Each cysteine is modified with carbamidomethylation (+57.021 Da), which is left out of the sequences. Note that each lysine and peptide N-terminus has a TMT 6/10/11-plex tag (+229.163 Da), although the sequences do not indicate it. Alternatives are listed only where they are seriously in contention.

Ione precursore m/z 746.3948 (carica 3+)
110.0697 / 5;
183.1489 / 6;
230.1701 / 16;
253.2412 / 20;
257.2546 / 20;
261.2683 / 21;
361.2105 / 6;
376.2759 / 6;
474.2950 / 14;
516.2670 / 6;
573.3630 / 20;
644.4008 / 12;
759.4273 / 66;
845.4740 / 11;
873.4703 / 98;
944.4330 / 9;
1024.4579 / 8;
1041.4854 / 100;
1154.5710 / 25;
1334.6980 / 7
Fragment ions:
mz,ion
516.2670,y4
944.4330,y8
1041.4854,y9 +P
1154.5710,y10 +I
361.2105,b1 +M
474.2950,b2 +I
573.3630,b3 +V
644.4008,b4 +A
759.4273,b5 +D
873.4703,b6 +N
1024.4579,y9-NH3
845.4740,a6
110.0697,H immonium
230.1701,whole tag
Peptide: MIVADNPIIPNNAEFHGR (confidence 0.99)
Modified residues: only the fixed ones; Share of listed intensity explained: 83%; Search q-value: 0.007; From protein: dihydropyrimidinase (MGAL_10B083983, A0A8B6H9E3); Location: 559-576; Species: Mytilus galloprovincialis; Precursor neutral mass: 2236.163 Da

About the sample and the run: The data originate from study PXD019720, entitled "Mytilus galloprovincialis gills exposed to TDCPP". Sampled organism(s): Mytilus galloprovincialis. Recorded for this sample: run type: fraction series; material: gills; mixed conditions: control, solvent control (acetone) and TDCPP 10 µg/L at 7 and 28 days; extract: high pH reversed-phase peptide fraction; fraction: fraction 5. Proteolytic enzyme: trypsin. Instrument: LTQ Orbitrap Elite.